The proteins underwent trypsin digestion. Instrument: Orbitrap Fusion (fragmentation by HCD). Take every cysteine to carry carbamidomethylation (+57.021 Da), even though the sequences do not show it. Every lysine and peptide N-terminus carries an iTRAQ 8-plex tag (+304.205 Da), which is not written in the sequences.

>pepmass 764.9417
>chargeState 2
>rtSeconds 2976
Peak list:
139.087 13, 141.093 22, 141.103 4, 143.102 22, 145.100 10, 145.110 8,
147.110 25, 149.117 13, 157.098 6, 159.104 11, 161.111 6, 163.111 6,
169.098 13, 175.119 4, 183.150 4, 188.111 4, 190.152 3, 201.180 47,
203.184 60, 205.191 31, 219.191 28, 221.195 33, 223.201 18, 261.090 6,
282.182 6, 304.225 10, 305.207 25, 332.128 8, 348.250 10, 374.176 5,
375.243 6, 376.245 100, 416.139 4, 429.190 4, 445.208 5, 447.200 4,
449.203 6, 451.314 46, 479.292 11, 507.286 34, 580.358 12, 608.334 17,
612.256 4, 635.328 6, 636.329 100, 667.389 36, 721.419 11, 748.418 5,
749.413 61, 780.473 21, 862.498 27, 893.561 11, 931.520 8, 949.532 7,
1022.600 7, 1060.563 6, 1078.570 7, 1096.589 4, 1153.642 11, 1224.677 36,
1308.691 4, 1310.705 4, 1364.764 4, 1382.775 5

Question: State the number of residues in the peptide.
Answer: 8 amino acid residues.

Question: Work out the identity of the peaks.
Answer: 451.314 -> y1, 580.358 -> y2, 667.389 -> y3, 780.473 -> y4, 893.561 -> y5, 1022.600 -> y6, 1153.642 -> y7, 376.245 -> b1, 507.286 -> b2, 636.329 -> b3, 749.413 -> b4, 862.498 -> b5, 949.532 -> b6, 1078.570 -> b7, 931.520 -> b6-H2O, 1060.563 -> b7-H2O, 348.250 -> a1, 479.292 -> a2, 608.334 -> a3, 721.419 -> a4, 261.090 -> int. ME

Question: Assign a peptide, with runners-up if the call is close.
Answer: AMEIISEK (prob. 99%)

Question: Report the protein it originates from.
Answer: Nebulin isoform 3 (A0A481BBQ7), residues 1922 to 1929; the same sequence is also encoded elsewhere (other genes: 30).

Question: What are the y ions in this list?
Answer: y1, y2, y3, y4, y5, y6 and y7.